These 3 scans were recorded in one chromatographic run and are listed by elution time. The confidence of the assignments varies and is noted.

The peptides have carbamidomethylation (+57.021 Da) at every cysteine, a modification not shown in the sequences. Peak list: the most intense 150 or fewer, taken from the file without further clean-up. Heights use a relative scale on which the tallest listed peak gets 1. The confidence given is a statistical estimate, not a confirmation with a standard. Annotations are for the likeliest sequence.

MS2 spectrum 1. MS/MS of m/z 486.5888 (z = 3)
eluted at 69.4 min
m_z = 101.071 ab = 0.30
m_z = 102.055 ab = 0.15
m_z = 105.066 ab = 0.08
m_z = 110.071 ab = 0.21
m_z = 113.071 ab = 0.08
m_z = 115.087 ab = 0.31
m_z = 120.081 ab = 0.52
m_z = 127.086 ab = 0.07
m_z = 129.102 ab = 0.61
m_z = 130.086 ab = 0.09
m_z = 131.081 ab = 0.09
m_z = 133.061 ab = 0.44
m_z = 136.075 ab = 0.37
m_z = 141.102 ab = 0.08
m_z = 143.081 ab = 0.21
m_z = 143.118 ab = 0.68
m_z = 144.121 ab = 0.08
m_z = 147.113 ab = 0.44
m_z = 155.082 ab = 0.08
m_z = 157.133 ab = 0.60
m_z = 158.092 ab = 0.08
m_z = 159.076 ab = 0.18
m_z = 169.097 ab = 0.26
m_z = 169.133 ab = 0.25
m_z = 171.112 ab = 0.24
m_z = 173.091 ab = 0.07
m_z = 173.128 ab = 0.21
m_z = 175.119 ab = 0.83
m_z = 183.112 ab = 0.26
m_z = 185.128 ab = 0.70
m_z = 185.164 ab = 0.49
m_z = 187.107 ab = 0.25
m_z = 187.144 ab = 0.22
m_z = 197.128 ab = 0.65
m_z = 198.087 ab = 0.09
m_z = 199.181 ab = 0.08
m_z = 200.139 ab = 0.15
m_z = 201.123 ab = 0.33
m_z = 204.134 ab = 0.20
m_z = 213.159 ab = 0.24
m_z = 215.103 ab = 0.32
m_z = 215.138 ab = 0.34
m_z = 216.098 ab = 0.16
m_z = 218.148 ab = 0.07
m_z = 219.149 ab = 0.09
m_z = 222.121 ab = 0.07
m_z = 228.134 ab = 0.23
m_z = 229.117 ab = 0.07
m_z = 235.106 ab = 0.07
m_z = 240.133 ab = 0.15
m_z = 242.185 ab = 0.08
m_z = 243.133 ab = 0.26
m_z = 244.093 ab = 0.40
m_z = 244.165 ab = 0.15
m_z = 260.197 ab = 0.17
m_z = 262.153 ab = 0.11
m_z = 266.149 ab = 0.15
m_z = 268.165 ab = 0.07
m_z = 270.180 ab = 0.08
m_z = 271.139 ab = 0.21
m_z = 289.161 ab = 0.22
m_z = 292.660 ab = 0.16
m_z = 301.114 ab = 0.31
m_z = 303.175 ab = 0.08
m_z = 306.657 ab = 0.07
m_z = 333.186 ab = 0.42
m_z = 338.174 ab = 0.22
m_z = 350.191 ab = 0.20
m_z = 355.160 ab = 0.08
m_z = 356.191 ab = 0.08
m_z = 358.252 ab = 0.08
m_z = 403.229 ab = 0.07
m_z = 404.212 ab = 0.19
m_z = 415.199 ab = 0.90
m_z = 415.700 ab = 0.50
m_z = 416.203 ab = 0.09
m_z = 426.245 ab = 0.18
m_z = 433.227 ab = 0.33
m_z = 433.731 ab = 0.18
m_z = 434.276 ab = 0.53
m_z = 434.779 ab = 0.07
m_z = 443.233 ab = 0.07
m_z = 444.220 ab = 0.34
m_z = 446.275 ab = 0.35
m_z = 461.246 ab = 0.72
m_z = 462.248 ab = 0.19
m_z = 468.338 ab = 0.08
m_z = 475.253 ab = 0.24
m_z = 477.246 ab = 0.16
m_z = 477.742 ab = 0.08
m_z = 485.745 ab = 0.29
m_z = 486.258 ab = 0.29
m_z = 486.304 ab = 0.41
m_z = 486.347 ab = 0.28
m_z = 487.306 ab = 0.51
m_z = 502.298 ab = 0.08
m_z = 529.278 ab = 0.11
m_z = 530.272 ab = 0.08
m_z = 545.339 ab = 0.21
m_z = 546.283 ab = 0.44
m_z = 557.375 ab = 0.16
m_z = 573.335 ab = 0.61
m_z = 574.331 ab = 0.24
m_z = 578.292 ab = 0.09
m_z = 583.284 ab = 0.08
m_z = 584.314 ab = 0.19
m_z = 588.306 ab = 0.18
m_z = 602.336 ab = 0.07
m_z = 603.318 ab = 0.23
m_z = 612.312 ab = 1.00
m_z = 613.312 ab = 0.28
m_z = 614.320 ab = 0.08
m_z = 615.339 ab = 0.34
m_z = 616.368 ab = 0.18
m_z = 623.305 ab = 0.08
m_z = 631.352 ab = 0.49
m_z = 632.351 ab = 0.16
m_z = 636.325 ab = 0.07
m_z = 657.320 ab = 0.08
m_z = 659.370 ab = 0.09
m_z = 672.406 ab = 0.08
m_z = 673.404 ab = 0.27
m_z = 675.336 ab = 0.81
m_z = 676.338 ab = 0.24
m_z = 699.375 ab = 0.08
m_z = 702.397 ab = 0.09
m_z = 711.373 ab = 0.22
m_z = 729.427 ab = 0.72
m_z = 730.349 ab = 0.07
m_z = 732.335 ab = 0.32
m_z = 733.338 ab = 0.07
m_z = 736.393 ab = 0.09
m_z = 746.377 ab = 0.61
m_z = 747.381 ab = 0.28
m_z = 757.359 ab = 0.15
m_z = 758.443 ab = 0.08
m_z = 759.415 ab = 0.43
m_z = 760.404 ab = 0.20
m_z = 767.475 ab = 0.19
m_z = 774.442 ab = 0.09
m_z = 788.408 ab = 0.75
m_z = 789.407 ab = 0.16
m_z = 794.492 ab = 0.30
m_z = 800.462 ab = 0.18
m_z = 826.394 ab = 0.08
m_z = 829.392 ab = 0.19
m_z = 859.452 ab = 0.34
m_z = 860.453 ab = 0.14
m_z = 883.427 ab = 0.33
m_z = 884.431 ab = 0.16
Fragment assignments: y1 +R = 175.119, y2 +S = 262.153, y3 +A = 333.186, y4 +Q = 461.246, y5 +L = 574.331, y6 +G = 631.352, y7 +D = 746.377, b4 = 444.220, b5^2+ +P = 271.139, b6 +A = 612.312, b6^2+ = 306.657, b7 +V = 711.373, b7^2+ = 356.191, b8 +D = 826.394, b9 +G = 883.427, y1-17 = 158.092, y4-18 = 443.233, y4-18^2+ = 222.121, a6 = 584.314, precursor^3+ = 486.258, Imm-Q = 101.071, Imm-E = 102.055, y4 iso1 = 462.248, b6 iso1 = 613.312, b6 iso2 = 614.320, y6 iso1 = 632.351, y7 iso1 = 747.381, b9 iso1 = 884.431
Best candidate: GRETPAVDGLQASR picked at isotope +1 99%
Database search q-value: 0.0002

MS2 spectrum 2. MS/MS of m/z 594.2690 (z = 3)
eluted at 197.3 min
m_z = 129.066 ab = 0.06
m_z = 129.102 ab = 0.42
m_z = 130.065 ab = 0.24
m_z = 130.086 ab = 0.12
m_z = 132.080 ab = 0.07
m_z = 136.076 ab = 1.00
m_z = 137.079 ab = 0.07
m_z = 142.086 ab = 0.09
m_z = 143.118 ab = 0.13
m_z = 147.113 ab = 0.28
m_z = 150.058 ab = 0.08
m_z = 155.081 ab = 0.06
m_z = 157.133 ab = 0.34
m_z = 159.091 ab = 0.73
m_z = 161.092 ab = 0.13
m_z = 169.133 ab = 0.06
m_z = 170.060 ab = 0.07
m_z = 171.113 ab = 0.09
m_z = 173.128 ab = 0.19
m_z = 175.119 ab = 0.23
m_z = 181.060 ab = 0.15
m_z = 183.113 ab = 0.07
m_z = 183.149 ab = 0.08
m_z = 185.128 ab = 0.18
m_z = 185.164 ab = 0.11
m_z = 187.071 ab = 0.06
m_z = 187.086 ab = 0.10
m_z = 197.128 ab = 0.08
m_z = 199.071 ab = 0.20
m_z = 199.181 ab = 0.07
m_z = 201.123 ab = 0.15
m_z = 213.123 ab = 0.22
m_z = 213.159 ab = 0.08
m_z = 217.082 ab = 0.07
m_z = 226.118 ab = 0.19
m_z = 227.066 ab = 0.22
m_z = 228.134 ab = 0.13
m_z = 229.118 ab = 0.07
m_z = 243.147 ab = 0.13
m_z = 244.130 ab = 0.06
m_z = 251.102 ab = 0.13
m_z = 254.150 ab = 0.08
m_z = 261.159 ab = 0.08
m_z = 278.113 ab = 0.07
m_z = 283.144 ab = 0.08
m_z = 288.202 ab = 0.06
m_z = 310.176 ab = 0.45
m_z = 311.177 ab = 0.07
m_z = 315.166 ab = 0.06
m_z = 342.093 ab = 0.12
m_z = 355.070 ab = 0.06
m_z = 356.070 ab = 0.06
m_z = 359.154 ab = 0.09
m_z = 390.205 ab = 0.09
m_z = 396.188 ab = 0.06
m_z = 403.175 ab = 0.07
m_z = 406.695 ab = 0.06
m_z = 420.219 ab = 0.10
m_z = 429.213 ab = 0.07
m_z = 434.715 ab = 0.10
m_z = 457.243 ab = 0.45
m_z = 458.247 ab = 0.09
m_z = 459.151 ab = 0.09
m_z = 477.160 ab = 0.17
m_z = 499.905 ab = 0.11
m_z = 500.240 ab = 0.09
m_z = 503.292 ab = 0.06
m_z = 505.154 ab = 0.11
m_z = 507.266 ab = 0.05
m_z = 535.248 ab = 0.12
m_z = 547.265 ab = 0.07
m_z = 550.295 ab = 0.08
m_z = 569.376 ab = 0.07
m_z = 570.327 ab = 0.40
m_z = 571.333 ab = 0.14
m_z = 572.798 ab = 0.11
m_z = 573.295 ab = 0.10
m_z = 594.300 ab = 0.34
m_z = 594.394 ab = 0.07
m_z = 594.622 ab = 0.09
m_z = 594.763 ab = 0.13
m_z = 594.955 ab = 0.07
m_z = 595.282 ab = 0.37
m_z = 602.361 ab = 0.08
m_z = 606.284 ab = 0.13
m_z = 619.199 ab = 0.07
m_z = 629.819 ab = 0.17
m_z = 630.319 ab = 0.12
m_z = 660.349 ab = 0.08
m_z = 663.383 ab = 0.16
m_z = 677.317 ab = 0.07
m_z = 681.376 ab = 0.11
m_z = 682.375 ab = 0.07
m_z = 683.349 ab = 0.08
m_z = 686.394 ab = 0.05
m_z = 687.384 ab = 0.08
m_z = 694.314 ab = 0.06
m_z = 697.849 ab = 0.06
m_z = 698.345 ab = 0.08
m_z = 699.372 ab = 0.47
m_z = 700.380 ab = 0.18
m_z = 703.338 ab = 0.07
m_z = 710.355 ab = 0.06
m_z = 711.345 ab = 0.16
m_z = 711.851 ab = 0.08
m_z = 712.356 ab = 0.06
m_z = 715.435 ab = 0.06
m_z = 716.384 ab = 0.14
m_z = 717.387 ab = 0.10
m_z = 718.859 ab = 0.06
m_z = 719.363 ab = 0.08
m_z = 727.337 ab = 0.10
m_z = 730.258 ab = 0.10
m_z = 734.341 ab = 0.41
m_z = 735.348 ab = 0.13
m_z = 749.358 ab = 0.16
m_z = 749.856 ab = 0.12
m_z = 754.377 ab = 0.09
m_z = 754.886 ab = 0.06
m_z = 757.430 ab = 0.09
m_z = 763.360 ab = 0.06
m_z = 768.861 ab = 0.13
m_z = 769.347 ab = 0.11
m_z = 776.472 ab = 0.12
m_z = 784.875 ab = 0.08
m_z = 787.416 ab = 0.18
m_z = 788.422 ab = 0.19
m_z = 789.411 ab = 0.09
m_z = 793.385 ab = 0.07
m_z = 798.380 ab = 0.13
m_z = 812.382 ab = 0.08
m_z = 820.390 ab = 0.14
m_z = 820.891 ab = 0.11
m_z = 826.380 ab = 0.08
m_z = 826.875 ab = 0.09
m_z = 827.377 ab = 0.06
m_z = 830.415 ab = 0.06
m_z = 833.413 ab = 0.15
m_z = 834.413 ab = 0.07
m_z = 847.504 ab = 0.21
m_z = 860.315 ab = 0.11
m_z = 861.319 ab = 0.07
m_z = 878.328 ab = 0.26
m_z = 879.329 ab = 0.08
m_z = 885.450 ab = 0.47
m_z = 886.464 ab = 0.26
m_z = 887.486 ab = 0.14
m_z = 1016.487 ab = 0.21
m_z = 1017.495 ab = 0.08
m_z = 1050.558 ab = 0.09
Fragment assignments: y1 +K = 147.113, y2 +Y = 310.176, y3 +F = 457.243, y4 +I = 570.327, y5 +E = 699.372, y6 +W = 885.450, y7 +M = 1016.487, y8^2+ +K = 572.798, y9^2+ +N = 629.819, y10^2+ +Y = 711.345, y11^2+ +D = 768.861, y12^2+ +D = 826.380, y1-18 = 129.102, y1-17 = 130.086, y6-17^2+ = 434.715, b2-18 = 227.066, b3-18 = 342.093, b4-18 = 505.154, b5-18 = 619.199, b7-18 = 878.328, a2 = 217.082, int(EIF) = 390.205, int(WEI) = 429.213, Imm-Y = 136.076, Imm-W = 159.091, Imm-Y iso1 = 137.079, y2 iso1 = 311.177, y3 iso1 = 458.247, y4 iso1 = 571.333, y8^2+ iso1 = 573.295, y9^2+ iso1 = 630.319, y5 iso1 = 700.380, y10^2+ iso1 = 711.851, y10^2+ iso2 = 712.356, y12^2+ iso1 = 826.875, y12^2+ iso2 = 827.377, b7-18 iso1 = 879.329, y7 iso1 = 1017.495
Best candidate: EDDYNKMWEIFYK 99%
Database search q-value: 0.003

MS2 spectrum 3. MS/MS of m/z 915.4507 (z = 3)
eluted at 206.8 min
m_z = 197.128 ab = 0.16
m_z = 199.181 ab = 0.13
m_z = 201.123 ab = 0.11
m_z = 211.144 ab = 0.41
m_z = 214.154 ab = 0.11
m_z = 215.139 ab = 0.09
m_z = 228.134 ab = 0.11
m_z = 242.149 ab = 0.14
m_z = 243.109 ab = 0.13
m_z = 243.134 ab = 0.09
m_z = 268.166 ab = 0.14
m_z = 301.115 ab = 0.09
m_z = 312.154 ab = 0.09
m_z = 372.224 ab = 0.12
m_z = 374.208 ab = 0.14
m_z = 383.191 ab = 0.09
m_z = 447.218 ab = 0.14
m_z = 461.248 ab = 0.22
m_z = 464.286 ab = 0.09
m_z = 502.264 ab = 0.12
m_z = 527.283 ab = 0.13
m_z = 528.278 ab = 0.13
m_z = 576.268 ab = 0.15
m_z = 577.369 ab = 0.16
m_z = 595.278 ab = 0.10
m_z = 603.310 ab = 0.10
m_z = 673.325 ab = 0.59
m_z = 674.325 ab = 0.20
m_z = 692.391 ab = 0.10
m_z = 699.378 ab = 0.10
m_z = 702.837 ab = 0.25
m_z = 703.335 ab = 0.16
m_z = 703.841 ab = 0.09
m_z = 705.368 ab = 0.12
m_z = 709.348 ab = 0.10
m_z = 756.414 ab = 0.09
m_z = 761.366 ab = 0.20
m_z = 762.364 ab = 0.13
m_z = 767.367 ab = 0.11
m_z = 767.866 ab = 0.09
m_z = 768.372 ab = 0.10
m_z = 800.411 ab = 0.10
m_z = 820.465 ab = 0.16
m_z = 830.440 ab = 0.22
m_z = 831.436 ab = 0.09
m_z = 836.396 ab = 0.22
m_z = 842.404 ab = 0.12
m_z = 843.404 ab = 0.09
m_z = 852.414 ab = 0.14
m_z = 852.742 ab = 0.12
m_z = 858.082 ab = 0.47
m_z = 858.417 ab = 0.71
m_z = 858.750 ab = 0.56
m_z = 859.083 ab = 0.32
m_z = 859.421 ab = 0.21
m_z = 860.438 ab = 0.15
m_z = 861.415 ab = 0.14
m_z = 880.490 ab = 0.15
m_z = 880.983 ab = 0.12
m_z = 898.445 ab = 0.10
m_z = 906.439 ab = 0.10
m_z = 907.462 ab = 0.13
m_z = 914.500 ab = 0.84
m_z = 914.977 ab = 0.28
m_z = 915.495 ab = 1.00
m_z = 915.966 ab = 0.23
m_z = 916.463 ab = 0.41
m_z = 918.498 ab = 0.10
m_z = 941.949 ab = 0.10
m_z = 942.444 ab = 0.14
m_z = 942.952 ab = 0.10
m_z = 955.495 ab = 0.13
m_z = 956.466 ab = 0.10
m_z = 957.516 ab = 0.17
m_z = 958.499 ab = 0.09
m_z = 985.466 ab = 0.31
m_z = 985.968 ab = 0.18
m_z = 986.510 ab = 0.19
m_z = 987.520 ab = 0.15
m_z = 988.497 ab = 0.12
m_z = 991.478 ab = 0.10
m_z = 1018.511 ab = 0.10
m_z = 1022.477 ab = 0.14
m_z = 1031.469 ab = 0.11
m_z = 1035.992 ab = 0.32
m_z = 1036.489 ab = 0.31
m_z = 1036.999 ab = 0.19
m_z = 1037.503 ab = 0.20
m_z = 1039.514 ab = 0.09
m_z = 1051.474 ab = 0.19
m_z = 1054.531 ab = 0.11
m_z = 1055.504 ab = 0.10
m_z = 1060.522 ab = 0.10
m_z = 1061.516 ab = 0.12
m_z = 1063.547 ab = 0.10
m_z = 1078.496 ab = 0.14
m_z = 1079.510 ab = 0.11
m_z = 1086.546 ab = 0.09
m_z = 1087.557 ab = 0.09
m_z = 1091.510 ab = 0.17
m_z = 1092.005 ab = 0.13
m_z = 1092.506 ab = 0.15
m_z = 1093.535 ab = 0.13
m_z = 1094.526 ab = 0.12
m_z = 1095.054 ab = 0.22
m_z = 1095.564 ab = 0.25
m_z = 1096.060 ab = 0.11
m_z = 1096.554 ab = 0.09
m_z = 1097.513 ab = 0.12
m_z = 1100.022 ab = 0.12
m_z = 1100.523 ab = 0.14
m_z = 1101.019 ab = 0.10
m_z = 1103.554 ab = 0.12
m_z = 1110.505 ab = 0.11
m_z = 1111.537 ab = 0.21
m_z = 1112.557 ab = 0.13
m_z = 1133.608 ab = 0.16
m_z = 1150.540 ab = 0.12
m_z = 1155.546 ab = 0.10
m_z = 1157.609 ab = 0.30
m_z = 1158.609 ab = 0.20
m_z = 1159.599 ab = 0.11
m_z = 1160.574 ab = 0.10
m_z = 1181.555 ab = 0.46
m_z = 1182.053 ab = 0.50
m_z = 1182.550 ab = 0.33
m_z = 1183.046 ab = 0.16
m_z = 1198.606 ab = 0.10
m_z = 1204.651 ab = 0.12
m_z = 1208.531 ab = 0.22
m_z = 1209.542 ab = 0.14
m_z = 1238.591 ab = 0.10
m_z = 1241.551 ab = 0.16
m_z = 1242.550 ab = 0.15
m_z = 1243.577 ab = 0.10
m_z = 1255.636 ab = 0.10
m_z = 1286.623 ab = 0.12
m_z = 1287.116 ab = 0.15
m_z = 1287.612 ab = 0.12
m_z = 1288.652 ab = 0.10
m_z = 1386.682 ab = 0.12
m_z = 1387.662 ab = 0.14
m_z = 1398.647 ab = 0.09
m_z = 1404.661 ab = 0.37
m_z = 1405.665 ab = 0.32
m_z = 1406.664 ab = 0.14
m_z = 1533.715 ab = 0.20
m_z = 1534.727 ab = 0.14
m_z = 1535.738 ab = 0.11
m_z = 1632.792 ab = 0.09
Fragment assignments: y6 = 705.368, y8 +AM = 907.462, y9 +D = 1022.477, y10 +A = 1093.535, y11 +D = 1208.531, y13 +PV = 1404.661, y13^2+ = 702.837, y14 +E = 1533.715, y14^2+ = 767.367, y15 +V = 1632.792, b2 +Q[Deamidated]L = 243.134, b8 = 956.466, b10 +VG = 1112.557, y13-18 = 1386.682, y13-17 = 1387.662, y16-18^2+ = 836.396, b5-18 = 595.278, a2 = 215.139, y13^2+ iso1 = 703.335, y13^2+ iso2 = 703.841, y14^2+ iso1 = 767.866, y14^2+ iso2 = 768.372, y11 iso1 = 1209.542, y13 iso1 = 1405.665, y13 iso2 = 1406.664, y14 iso1 = 1534.727, y14 iso2 = 1535.738
Best candidate: Q[Deamidated]LWPSTEIVGVEPVDADAMTQSLEK 75%; QLWPSTEIVGVEPVDADAMTQSLEK picked at isotope +1 10%; something else 15%

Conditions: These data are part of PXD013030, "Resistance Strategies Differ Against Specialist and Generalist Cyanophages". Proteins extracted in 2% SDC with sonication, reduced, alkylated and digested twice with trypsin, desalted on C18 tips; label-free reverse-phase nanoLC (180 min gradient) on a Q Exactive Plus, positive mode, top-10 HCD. Experimental condition: organism: Synechococcus; treatment: cyanophage infection. Protein digestion was performed with trypsin. MS2 fragmentation method: HCD.